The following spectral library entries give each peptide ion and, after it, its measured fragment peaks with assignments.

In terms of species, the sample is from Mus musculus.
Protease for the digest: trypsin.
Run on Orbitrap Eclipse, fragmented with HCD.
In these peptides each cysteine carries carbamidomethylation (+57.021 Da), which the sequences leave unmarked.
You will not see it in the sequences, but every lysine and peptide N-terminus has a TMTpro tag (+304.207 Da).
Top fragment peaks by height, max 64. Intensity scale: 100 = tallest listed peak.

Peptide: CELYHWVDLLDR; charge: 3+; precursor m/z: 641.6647
110.071;51 = H immonium
136.076;24 = Y immonium
143.118;6
159.092;20 = W immonium
171.113;6
175.119;30 = y1
181.599;10
229.119;4 = int. DL
230.170;6
273.120;5 = y2-NH3
286.140;5
296.151;7 = int. HW-CO
301.130;4 = int. YH
305.215;8 = tag ion
324.146;7 = int. HW
328.187;4 = int. VDL
343.161;7
370.735;13
379.740;12
386.204;6 = y3-NH3
388.288;4
401.182;5 = int. WVD
414.198;4
415.259;14
443.770;10
451.320;43
465.246;11 = b1
490.253;7
501.336;10
504.251;23 = b5++
516.314;42 = y4
527.278;15 = y8++
538.352;69
558.357;8
566.293;6 = a2
594.288;58 = b2
597.291;7 = b6++
614.384;5
627.378;14
631.341;29 = y5
645.389;29
651.437;42
679.377;14 = a3
704.338;10 = b8++
707.372;75 = b3
730.410;56 = y6
750.505;5
758.473;20
774.469;11
829.510;22
842.440;20 = a4
870.435;84 = b4
886.532;53
916.488;100 = y7
922.553;9
923.556;9
1000.619;6
1007.494;7 = b5
1053.547;33 = y8
1171.664;8
1172.666;15
1216.610;16 = y9
1329.695;6 = y10
1458.736;5 = y11
Confidence: 99%

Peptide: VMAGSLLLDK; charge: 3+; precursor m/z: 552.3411
181.599;2
183.113;1 = int. SL-H2O
187.071;2
198.087;5
199.180;8 = int. LL-CO
201.123;2 = int. SL
227.176;3 = int. LL
229.118;2 = int. LD
230.170;6
232.177;1
233.180;2
268.165;1
303.684;7
305.215;7 = tag ion
329.128;1
332.195;3
342.202;1 = int. LLD
352.708;2
361.713;3
366.705;13
375.219;1
375.711;5
376.288;4 = a1
388.288;4
404.283;18 = b1
409.250;4
418.299;1
423.248;4
434.257;2
450.318;2
451.320;47 = y1
530.940;1
534.321;1
535.324;27 = b2
547.341;3
548.336;3 = y2-H2O
565.345;4
566.347;95 = y2
576.332;1
606.361;14 = b3
618.379;2
633.389;1
661.421;3 = y3-H2O
662.380;1
663.383;27 = b4
678.429;2
679.431;63 = y3
720.404;1
722.419;11 = a5
731.402;2
732.404;72 = b5-H2O
747.432;4
749.412;3
750.414;100 = b5
792.516;13 = y4
817.493;2
835.504;12 = a6
845.488;21 = b6-H2O
860.516;2
862.498;2
863.498;65 = b6
903.511;4
948.588;2 = a7
976.582;14 = b7
Confidence: 99%

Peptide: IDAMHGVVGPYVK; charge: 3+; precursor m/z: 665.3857
110.071;23 = H immonium
136.076;1 = Y immonium
155.081;2 = int. GP
181.599;2
181.606;2
195.088;6 = int. HG
223.083;1
230.170;4
233.129;3 = int. PY-CO
261.123;3 = int. PY
266.161;1
276.146;1
294.156;2 = int. HGV
305.215;3 = tag ion
318.145;3 = int. GPY
388.288;2
389.219;2
390.304;1 = a1
397.165;1 = int. AMHG
405.756;2 = y4++
417.213;1 = int. VGPY
418.299;4 = b1
422.738;7
436.234;1
436.735;36 = b5++
450.317;1
451.248;6
451.320;30 = y1
456.241;2 = b6-H2O++
464.745;3
465.246;100 = b6++
491.777;1
500.782;20
514.281;1
514.780;18 = b7++
533.326;12 = b2
549.386;1
550.317;2
550.389;16 = y2
564.314;3 = b8++
576.368;1 = a3
592.825;2 = b9++
603.359;1
604.363;24 = b3
644.028;1
707.408;7 = a4
708.885;2
713.452;7 = y3
734.402;3
735.404;59 = b4
810.505;20 = y4
844.467;1 = a5
866.523;1
867.526;30 = y5
872.462;3 = b5
919.511;1
929.484;5 = b6
966.595;12 = y6
1000.558;2 = a7
1028.553;4 = b7
1065.663;1 = y7
1122.686;3 = y8
1127.620;2 = b8
1184.642;1 = b9
Confidence: 99%